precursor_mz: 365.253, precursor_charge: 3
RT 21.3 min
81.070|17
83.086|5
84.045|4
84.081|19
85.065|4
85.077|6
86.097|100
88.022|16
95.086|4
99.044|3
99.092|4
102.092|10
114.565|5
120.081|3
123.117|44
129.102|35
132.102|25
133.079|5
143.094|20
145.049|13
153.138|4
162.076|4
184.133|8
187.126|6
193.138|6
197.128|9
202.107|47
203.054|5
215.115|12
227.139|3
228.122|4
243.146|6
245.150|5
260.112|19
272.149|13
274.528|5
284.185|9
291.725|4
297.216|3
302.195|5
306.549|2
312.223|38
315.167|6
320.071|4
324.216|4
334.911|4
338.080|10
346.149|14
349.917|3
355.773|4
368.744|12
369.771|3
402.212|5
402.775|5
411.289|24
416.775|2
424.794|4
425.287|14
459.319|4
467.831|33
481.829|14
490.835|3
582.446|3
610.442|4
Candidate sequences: {"(pyro)-QIKKVRLLI": "likely, 70%"}
Measured neutral mass: 1092.737 Da
Fragment matches:
| m/z | ion |
|---|---|
| 86.10 | immonium L/I |
| 132.10 | y1 |
| 84.08 | immonium K-NH3 |
| 481.83 | b8 2+ |
| 425.29 | b7 2+ |
| 368.74 | b6 2+ |
| 197.13 | a2 |
| 84.05 | a1 |
| 416.78 | b7-NH3 2+ |

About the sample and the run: The biological material was derived from Homo sapiens. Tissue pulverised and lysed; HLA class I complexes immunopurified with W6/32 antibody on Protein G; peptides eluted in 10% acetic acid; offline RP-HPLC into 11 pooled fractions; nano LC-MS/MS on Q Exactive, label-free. Conditions of this sample: material: kidney tumour tissue; clinical group: renal cell carcinoma; extract: HLA class I immunopeptides (W6/32 immunoprecipitation); fraction: 6. No protease digestion was performed before the peptides were measured. The mass spectrometer was Q Exactive HF.